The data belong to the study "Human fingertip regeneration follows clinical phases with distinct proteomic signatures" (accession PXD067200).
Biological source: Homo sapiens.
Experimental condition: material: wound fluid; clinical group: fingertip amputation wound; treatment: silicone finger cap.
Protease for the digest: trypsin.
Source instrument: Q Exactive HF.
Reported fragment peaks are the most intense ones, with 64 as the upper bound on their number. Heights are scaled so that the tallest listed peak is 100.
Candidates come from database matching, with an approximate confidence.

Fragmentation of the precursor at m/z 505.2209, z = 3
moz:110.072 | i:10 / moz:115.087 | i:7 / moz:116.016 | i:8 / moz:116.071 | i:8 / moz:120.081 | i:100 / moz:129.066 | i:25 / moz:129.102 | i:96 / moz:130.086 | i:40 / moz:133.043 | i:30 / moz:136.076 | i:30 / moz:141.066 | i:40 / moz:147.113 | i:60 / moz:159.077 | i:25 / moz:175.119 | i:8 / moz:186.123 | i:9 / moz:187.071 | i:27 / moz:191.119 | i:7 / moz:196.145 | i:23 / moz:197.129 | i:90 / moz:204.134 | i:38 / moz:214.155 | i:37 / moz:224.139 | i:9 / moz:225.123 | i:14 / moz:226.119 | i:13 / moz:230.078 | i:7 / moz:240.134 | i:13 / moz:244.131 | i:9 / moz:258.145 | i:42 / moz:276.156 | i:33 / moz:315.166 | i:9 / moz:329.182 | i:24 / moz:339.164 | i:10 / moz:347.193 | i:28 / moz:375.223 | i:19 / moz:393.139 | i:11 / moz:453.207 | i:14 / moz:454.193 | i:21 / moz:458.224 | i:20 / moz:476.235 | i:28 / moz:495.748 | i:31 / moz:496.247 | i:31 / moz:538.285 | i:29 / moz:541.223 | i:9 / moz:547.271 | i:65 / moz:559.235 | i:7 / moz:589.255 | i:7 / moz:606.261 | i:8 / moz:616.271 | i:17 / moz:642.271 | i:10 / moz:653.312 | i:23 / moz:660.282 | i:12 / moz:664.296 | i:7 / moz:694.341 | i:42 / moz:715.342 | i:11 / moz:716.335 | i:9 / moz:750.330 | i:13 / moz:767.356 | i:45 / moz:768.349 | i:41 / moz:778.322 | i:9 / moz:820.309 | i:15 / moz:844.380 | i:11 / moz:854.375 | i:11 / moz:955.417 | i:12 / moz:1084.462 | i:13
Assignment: ADDKETC(+57.02)FAEE(+14.02)GK, probability 90%
Modified residues: carbamidomethylation on C7 and methylation on E11 | Calculated mass: 1512.6402 Da | Intensity explained: 48% | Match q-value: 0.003 | Source protein: Albumin (ALB, P02768) | Taxon: Homo sapiens | Measured neutral mass: 1512.641 Da | Residues the ladder does not order: A1-D2, D3-K4
Matched peaks: 120.081 [imm(F)], 129.102 [y1-H2O], 130.086 [y1-NH3], 133.043 [imm(C(cam))], 147.113 [y1], 159.077 [a2], 186.123 [y2-H2O], 187.071 [b2], 204.134 [y2], 329.182 [y3-H2O], 339.164 [y6-NH3 2+], 347.193 [y3], 458.224 [y4-H2O], 476.235 [y4], 541.223 [b5-H2O], 547.271 [y5], 559.235 [b5], 642.271 [b6-H2O], 660.282 [b6], 664.296 [y11 2+], 694.341 [y6], 820.309 [b7], 854.375 [y7], 955.417 [y8], 1084.462 [y9]